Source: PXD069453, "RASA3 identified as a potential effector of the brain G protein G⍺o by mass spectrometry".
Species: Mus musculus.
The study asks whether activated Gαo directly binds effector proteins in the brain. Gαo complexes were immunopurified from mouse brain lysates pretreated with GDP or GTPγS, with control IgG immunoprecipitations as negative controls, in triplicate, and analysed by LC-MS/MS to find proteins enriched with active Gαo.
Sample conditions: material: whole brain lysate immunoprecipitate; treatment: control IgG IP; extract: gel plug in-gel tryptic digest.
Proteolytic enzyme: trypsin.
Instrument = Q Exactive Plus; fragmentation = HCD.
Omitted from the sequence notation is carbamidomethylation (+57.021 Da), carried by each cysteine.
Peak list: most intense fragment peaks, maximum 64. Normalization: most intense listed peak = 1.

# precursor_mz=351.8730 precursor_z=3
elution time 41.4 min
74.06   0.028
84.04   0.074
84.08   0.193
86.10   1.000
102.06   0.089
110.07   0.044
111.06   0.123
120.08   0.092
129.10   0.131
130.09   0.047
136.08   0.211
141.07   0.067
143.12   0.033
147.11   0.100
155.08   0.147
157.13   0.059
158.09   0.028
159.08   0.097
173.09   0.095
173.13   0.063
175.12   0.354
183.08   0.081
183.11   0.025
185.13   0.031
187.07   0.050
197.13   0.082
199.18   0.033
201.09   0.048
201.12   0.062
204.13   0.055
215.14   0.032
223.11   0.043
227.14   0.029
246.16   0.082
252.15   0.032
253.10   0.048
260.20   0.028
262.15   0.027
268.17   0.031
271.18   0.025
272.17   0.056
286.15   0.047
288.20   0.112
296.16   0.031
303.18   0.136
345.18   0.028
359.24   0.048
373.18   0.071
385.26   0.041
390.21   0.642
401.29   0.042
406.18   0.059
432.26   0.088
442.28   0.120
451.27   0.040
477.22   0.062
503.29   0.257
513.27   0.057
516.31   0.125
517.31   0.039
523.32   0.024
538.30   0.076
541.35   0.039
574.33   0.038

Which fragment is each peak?
84.04  immonium E-H2O
84.08  immonium K-NH3
86.10  immonium L/I
102.06  immonium E
158.09  y1-NH3
173.09  b3 2+
175.12  y1
268.17  internal PAV
271.18  y5 2+
288.20  y2
345.18  b3
385.26  y3
442.28  y4
513.27  b5
541.35  y5

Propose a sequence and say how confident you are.
KSEPAVGPLR [99%]